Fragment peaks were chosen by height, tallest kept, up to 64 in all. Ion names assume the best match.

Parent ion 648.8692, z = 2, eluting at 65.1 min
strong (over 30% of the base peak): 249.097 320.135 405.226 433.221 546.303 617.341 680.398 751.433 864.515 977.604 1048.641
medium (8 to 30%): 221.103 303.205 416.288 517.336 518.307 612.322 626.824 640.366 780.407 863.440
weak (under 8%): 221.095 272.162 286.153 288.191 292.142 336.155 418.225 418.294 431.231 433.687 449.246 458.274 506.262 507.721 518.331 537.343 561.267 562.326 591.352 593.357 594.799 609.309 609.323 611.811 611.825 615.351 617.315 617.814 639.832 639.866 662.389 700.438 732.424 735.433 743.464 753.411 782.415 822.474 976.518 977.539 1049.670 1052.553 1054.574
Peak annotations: y3 +GVK at 303.205, y4 +L at 416.288, y5 +T at 517.336, y6 +Y at 680.398, y7 +A at 751.433, y8 +L at 864.515, y9 +L at 977.604, y10 +A at 1048.641, y11²⁺ +H at 593.357, b2 +[-18.0106]-EH at 249.097, b3 +A at 320.135, b4 +L at 433.221, b5 +L at 546.303, b6 +A at 617.341, b7 +Y at 780.407, y6-H2O at 662.389, b8-H2O at 863.440, b9-H2O at 976.518, a2 at 221.103, a3 at 292.142, a4 at 405.226, a5 at 518.307, precursor-H2O²⁺ at 639.866, internal TLG at 272.162, internal AYT at 336.155
Ranking: {"[-18.0106]-EHALLAYTLGVK": "very likely"}
Modified residues: cyclisation to pyroglutamate on the N-terminus
Chemical formula: C61H97N15O16
Monoisotopic mass: 1295.7238 Da
Matched intensity: 80%
Bonds covered: 9 of 11
Neutral mass: 1295.724 Da
Stretches of unproven order: G10-K12

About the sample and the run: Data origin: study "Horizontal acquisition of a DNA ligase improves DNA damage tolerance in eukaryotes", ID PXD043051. Derived from Adineta vaga. The sample: material: whole animal soluble protein extract. The sample was digested using trypsin. The mass spectrometer used for acquisition was timsTOF Pro.